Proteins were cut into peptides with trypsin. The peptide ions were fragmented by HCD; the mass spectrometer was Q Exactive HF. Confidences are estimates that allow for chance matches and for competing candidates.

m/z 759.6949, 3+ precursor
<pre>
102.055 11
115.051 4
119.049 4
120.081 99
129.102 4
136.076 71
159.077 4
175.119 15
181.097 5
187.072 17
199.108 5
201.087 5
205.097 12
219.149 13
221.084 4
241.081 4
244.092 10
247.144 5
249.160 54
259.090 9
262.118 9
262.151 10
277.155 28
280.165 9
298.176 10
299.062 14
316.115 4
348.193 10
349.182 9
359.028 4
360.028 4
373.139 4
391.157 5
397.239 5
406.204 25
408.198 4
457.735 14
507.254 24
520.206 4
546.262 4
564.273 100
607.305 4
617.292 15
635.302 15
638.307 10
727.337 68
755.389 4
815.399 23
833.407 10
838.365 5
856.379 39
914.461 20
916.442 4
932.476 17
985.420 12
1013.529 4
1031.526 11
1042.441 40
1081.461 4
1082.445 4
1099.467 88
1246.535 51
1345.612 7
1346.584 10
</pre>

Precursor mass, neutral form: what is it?
Evaluating 3 × (m/z − 1.00728) gives 2276.063 Da.

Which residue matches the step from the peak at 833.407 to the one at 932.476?
A difference of 99.069 is observed; it matches valine (V), residue mass 99.068.

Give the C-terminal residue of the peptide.
R = arginine.

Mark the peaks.
175.12 = y1, 262.15 = y2, 349.18 = y3, 406.20 = y4, 507.25 = y5, 564.27 = y6, 727.34 = y7, 856.38 = y8, 985.42 = y9, 1042.44 = y10, 1099.47 = y11, 1246.54 = y12, 1345.61 = y13, 277.16 = b2, 348.19 = b3, 635.30 = b6, 833.41 = b8, 932.48 = b9, 546.26 = y6-H2O, 838.37 = y8-H2O, 1081.46 = y11-H2O, 1082.45 = y11-NH3, 617.29 = b6-H2O, 815.40 = b8-H2O, 914.46 = b9-H2O, 1013.53 = b10-H2O, 249.16 = a2, 607.31 = a6, 115.05 = GG internal, 159.08 = GT internal, 181.10 = TP-H2O internal, 187.07 = AD internal, 199.11 = TP internal, 205.10 = FG internal, 219.15 = VF-CO internal, 241.08 = EE-H2O internal, 244.09 = GGE internal, 247.14 = VF internal, 259.09 = EE internal, 262.12 = FGG internal, 280.17 = PTV-H2O internal, 298.18 = PTV internal, 316.12 = GEE internal, 102.06 = imm(E), 120.08 = imm(F), 136.08 = imm(Y)

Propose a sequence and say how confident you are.
YIAADTPTVVFGGEEYGTGSSR
ID confidence: 99%

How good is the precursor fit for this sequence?
Expected m/z 759.6938; deviation +1.4 ppm.

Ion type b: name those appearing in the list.
b2, b3, b6, b8 and b9.

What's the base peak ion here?
m/z 564.273, ion y6, the last 6 residues (GTGSSR), charge 1+.